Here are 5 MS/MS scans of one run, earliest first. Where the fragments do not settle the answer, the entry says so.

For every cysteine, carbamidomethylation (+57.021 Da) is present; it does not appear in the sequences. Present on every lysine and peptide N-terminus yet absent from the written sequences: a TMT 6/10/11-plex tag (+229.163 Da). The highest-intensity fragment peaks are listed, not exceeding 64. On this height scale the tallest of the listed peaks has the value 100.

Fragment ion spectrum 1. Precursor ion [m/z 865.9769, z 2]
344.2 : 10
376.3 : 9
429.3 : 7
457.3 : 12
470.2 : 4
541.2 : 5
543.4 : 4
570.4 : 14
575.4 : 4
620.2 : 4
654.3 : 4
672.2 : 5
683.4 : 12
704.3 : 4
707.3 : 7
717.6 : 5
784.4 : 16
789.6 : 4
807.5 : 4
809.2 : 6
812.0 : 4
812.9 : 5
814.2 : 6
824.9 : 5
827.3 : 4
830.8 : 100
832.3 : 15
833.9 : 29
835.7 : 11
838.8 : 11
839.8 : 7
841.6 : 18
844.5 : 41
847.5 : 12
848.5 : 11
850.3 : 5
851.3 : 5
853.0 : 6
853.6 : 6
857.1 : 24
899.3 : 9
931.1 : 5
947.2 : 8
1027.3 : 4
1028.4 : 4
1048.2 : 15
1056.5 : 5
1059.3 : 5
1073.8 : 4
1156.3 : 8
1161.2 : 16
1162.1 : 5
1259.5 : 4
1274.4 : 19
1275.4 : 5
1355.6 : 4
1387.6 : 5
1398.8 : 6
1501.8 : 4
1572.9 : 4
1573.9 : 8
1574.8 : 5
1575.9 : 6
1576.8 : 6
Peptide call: NILLTN[Deamidated]EQLESAR
Probability: 95%
Alternative assignments: nothing close
Neutral mass: 1729.939 Da
Labelled peaks:
344.2 : 10 = b1
376.3 : 9 = ?
429.3 : 7 = a2
457.3 : 12 = b2
470.2 : 4 = ?
541.2 : 5 = ?
543.4 : 4 = ?
570.4 : 14 = b3
575.4 : 4 = ?
620.2 : 4 = ?
654.3 : 4 = ?
672.2 : 5 = ?
683.4 : 12 = b4
704.3 : 4 = ?
707.3 : 7 = ?
717.6 : 5 = ?
784.4 : 16 = b5
789.6 : 4 = ?
807.5 : 4 = ?
809.2 : 6 = ?
812.0 : 4 = ?
812.9 : 5 = ?
814.2 : 6 = y7-H2O
824.9 : 5 = ?
827.3 : 4 = ?
830.8 : 100 = ?
832.3 : 15 = y7
833.9 : 29 = ?
835.7 : 11 = ?
838.8 : 11 = ?
839.8 : 7 = ?
841.6 : 18 = ?
844.5 : 41 = ?
847.5 : 12 = ?
848.5 : 11 = ?
850.3 : 5 = ?
851.3 : 5 = ?
853.0 : 6 = ?
853.6 : 6 = ?
857.1 : 24 = p-H2O++
899.3 : 9 = b6
931.1 : 5 = ?
947.2 : 8 = y8
1027.3 : 4 = ?
1028.4 : 4 = ?
1048.2 : 15 = y9
1056.5 : 5 = ?
1059.3 : 5 = ?
1073.8 : 4 = ?
1156.3 : 8 = ?
1161.2 : 16 = y10
1162.1 : 5 = y10 M+1
1259.5 : 4 = ?
1274.4 : 19 = y11
1275.4 : 5 = y11 M+1
1355.6 : 4 = ?
1387.6 : 5 = y12
1398.8 : 6 = b10
1501.8 : 4 = ?
1572.9 : 4 = ?
1573.9 : 8 = ?
1574.8 : 5 = ?
1575.9 : 6 = ?
1576.8 : 6 = ?

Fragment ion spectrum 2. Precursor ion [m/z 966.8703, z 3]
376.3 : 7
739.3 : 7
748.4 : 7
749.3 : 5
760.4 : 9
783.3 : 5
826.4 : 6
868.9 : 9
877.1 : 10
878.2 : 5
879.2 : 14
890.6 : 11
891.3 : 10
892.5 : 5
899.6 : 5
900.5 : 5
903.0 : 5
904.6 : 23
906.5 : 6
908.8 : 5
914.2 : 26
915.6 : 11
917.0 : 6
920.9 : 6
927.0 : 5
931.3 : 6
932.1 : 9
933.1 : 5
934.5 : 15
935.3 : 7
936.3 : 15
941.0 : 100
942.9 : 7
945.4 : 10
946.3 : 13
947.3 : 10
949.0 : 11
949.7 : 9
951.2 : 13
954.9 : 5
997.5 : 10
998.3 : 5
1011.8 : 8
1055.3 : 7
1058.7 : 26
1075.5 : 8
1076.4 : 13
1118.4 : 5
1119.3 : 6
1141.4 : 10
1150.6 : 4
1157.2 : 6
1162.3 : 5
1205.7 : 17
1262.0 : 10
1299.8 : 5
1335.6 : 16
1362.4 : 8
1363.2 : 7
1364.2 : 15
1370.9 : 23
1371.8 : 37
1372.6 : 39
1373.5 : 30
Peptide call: AMKDEEKMELQEMQLK picked at isotope +1
Probability: 75%
Alternative assignments: AMKDEEKMELQ[Deamidated]EMQLK, 5%
Neutral mass: 2897.589 Da (M+1 peak)
Labelled peaks for the first candidate:
376.3 : 7 = y1
739.3 : 7 = ?
748.4 : 7 = y4
749.3 : 5 = ?
760.4 : 9 = b7++
783.3 : 5 = ?
826.4 : 6 = ?
868.9 : 9 = y10++
877.1 : 10 = ?
878.2 : 5 = ?
879.2 : 14 = ?
890.6 : 11 = b9++
891.3 : 10 = ?
892.5 : 5 = ?
899.6 : 5 = ?
900.5 : 5 = ?
903.0 : 5 = ?
904.6 : 23 = b4
906.5 : 6 = ?
908.8 : 5 = ?
914.2 : 26 = ?
915.6 : 11 = ?
917.0 : 6 = ?
920.9 : 6 = ?
927.0 : 5 = ?
931.3 : 6 = ?
932.1 : 9 = ?
933.1 : 5 = ?
934.5 : 15 = ?
935.3 : 7 = ?
936.3 : 15 = ?
941.0 : 100 = ?
942.9 : 7 = ?
945.4 : 10 = ?
946.3 : 13 = ?
947.3 : 10 = ?
949.0 : 11 = ?
949.7 : 9 = ?
951.2 : 13 = ?
954.9 : 5 = ?
997.5 : 10 = y12++
998.3 : 5 = ?
1011.8 : 8 = ?
1055.3 : 7 = y13++
1058.7 : 26 = ?
1075.5 : 8 = b12++
1076.4 : 13 = ?
1118.4 : 5 = ?
1119.3 : 6 = ?
1141.4 : 10 = b13++
1150.6 : 4 = ?
1157.2 : 6 = ?
1162.3 : 5 = ?
1205.7 : 17 = ?
1262.0 : 10 = b15++
1299.8 : 5 = ?
1335.6 : 16 = ?
1362.4 : 8 = ?
1363.2 : 7 = ?
1364.2 : 15 = ?
1370.9 : 23 = ?
1371.8 : 37 = ?
1372.6 : 39 = ?
1373.5 : 30 = ?

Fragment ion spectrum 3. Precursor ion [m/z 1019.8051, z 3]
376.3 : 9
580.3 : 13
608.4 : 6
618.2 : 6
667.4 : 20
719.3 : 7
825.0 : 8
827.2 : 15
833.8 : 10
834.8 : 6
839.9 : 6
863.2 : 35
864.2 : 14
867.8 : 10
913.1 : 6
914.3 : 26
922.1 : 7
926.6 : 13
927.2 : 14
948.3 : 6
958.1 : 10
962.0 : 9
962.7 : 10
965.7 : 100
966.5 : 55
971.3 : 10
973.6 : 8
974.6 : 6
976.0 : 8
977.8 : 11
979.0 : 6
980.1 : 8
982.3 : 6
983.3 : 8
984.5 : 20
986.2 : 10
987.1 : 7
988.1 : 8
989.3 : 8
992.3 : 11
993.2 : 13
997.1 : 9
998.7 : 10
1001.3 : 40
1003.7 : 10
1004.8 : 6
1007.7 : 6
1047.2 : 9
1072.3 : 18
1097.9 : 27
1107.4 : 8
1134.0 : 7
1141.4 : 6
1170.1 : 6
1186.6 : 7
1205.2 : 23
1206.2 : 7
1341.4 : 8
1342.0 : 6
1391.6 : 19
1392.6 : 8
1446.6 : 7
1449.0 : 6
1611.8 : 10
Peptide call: SWDTGSPSSAN[Deamidated]AGYCASLTSCSGFK
Probability: 85%
Alternative assignments: nothing close
Neutral mass: 3056.393 Da
Labelled peaks:
376.3 : 9 = y1
580.3 : 13 = y3
608.4 : 6 = y9++
618.2 : 6 = b3
667.4 : 20 = y4
719.3 : 7 = b4
825.0 : 8 = y13-H2O++
827.2 : 15 = y5
833.8 : 10 = y13++
834.8 : 6 = ?
839.9 : 6 = ?
863.2 : 35 = b6
864.2 : 14 = b6 M+1
867.8 : 10 = ?
913.1 : 6 = ?
914.3 : 26 = y6
922.1 : 7 = b16++
926.6 : 13 = ?
927.2 : 14 = y15++
948.3 : 6 = ?
958.1 : 10 = ?
962.0 : 9 = ?
962.7 : 10 = y16++
965.7 : 100 = b17++
966.5 : 55 = ?
971.3 : 10 = ?
973.6 : 8 = ?
974.6 : 6 = ?
976.0 : 8 = ?
977.8 : 11 = ?
979.0 : 6 = ?
980.1 : 8 = ?
982.3 : 6 = ?
983.3 : 8 = ?
984.5 : 20 = ?
986.2 : 10 = ?
987.1 : 7 = ?
988.1 : 8 = ?
989.3 : 8 = ?
992.3 : 11 = ?
993.2 : 13 = ?
997.1 : 9 = ?
998.7 : 10 = ?
1001.3 : 40 = ?
1003.7 : 10 = ?
1004.8 : 6 = ?
1007.7 : 6 = ?
1047.2 : 9 = b8
1072.3 : 18 = b19++
1097.9 : 27 = y19++
1107.4 : 8 = ?
1134.0 : 7 = ?
1141.4 : 6 = y20++
1170.1 : 6 = y21++
1186.6 : 7 = ?
1205.2 : 23 = b10
1206.2 : 7 = b10 M+1
1341.4 : 8 = b24++
1342.0 : 6 = ?
1391.6 : 19 = b12
1392.6 : 8 = b12 M+1
1446.6 : 7 = y11
1449.0 : 6 = ?
1611.8 : 10 = b14

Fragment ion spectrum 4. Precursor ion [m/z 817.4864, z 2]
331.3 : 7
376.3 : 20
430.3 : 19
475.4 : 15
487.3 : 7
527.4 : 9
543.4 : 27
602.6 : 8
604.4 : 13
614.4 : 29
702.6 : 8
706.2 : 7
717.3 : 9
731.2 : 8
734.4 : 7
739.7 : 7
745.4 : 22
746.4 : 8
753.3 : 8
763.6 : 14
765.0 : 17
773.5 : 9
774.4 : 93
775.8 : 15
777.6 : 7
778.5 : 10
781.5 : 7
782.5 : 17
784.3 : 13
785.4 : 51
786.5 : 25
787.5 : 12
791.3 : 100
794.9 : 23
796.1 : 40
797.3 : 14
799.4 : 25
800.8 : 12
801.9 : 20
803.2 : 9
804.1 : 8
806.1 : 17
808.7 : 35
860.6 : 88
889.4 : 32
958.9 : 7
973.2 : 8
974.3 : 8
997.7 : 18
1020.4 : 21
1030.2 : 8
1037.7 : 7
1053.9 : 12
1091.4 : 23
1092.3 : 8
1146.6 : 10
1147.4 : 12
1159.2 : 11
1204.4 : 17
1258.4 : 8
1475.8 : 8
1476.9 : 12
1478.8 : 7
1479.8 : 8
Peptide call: TVIAMN[Deamidated]GIEVK
Probability: 99%
Alternative assignments: nothing close
Neutral mass: 1632.958 Da
Labelled peaks:
331.3 : 7 = b1
376.3 : 20 = y1
430.3 : 19 = b2
475.4 : 15 = y2
487.3 : 7 = ?
527.4 : 9 = ?
543.4 : 27 = b3
602.6 : 8 = ?
604.4 : 13 = y3
614.4 : 29 = b4
702.6 : 8 = ?
706.2 : 7 = ?
717.3 : 9 = y4
731.2 : 8 = ?
734.4 : 7 = ?
739.7 : 7 = ?
745.4 : 22 = b5
746.4 : 8 = b5 M+1
753.3 : 8 = ?
763.6 : 14 = ?
765.0 : 17 = ?
773.5 : 9 = ?
774.4 : 93 = y5
775.8 : 15 = ?
777.6 : 7 = ?
778.5 : 10 = ?
781.5 : 7 = ?
782.5 : 17 = ?
784.3 : 13 = ?
785.4 : 51 = ?
786.5 : 25 = ?
787.5 : 12 = ?
791.3 : 100 = ?
794.9 : 23 = ?
796.1 : 40 = ?
797.3 : 14 = ?
799.4 : 25 = ?
800.8 : 12 = ?
801.9 : 20 = ?
803.2 : 9 = ?
804.1 : 8 = ?
806.1 : 17 = ?
808.7 : 35 = p-H2O++
860.6 : 88 = b6
889.4 : 32 = y6
958.9 : 7 = ?
973.2 : 8 = ?
974.3 : 8 = ?
997.7 : 18 = ?
1020.4 : 21 = y7
1030.2 : 8 = ?
1037.7 : 7 = ?
1053.9 : 12 = ?
1091.4 : 23 = y8
1092.3 : 8 = y8 M+1
1146.6 : 10 = ?
1147.4 : 12 = ?
1159.2 : 11 = ?
1204.4 : 17 = ?
1258.4 : 8 = ?
1475.8 : 8 = ?
1476.9 : 12 = ?
1478.8 : 7 = ?
1479.8 : 8 = ?

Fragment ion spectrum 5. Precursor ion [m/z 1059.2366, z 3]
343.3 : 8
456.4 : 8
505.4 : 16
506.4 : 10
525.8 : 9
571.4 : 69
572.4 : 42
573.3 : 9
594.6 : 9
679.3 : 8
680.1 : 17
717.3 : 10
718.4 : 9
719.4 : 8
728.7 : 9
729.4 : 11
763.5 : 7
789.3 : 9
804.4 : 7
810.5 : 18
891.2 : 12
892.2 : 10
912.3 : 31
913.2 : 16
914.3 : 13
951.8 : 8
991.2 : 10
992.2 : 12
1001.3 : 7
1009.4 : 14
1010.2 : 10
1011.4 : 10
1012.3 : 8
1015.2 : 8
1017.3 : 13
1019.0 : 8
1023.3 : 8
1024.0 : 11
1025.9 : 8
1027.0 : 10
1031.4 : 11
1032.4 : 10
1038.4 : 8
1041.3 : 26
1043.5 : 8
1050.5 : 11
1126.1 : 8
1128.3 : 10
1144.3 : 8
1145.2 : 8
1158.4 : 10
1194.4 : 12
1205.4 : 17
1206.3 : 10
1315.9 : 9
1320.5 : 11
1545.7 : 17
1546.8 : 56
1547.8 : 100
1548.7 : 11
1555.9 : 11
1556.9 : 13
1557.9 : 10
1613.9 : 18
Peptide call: IRYESGDHVAVYPANDSALVNQLGK picked at isotope +1
Probability: 35%
Alternative assignments: IRYESGDHVAVYPAN[Deamidated]DSALVNQLGK, 25%; IRYESGDHVAVYPANDSALVN[Deamidated]QLGK, 5%; IRYESGDHVAVYPANDSALVNQ[Deamidated]LGK, 5%
Neutral mass: 3174.688 Da (M+1 peak)
Labelled peaks for the first candidate:
343.3 : 8 = b1
456.4 : 8 = ?
505.4 : 16 = ?
506.4 : 10 = ?
525.8 : 9 = b7++
571.4 : 69 = ?
572.4 : 42 = ?
573.3 : 9 = ?
594.6 : 9 = b8++
679.3 : 8 = b10++
680.1 : 17 = ?
717.3 : 10 = ?
718.4 : 9 = ?
719.4 : 8 = ?
728.7 : 9 = ?
729.4 : 11 = ?
763.5 : 7 = ?
789.3 : 9 = ?
804.4 : 7 = ?
810.5 : 18 = b12++
891.2 : 12 = ?
892.2 : 10 = ?
912.3 : 31 = ?
913.2 : 16 = ?
914.3 : 13 = ?
951.8 : 8 = b15++
991.2 : 10 = ?
992.2 : 12 = ?
1001.3 : 7 = ?
1009.4 : 14 = b16++
1010.2 : 10 = ?
1011.4 : 10 = ?
1012.3 : 8 = ?
1015.2 : 8 = ?
1017.3 : 13 = ?
1019.0 : 8 = ?
1023.3 : 8 = ?
1024.0 : 11 = ?
1025.9 : 8 = ?
1027.0 : 10 = ?
1031.4 : 11 = ?
1032.4 : 10 = ?
1038.4 : 8 = ?
1041.3 : 26 = ?
1043.5 : 8 = b17-H2O++
1050.5 : 11 = b7
1126.1 : 8 = ?
1128.3 : 10 = ?
1144.3 : 8 = ?
1145.2 : 8 = ?
1158.4 : 10 = ?
1194.4 : 12 = b20++
1205.4 : 17 = ?
1206.3 : 10 = ?
1315.9 : 9 = ?
1320.5 : 11 = ?
1545.7 : 17 = ?
1546.8 : 56 = ?
1547.8 : 100 = ?
1548.7 : 11 = ?
1555.9 : 11 = y13
1556.9 : 13 = y13 M+1
1557.9 : 10 = ?
1613.9 : 18 = ?

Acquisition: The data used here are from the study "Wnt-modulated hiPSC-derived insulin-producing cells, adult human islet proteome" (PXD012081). The origin of the sample is Homo sapiens. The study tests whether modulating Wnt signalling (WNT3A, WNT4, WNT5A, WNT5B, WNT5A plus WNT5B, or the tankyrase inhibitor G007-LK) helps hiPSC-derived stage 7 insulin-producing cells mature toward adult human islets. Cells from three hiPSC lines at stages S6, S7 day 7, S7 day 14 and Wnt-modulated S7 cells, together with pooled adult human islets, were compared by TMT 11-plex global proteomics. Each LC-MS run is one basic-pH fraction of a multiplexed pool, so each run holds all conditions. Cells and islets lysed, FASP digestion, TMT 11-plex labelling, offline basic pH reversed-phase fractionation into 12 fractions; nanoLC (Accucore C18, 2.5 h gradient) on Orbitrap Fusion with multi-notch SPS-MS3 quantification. The protein sample was treated with trypsin for digestion. Mass spectrometer: Orbitrap Fusion. Fragmentation method: CID. Fragment masses are of low resolution, good to about 0.5 m/z.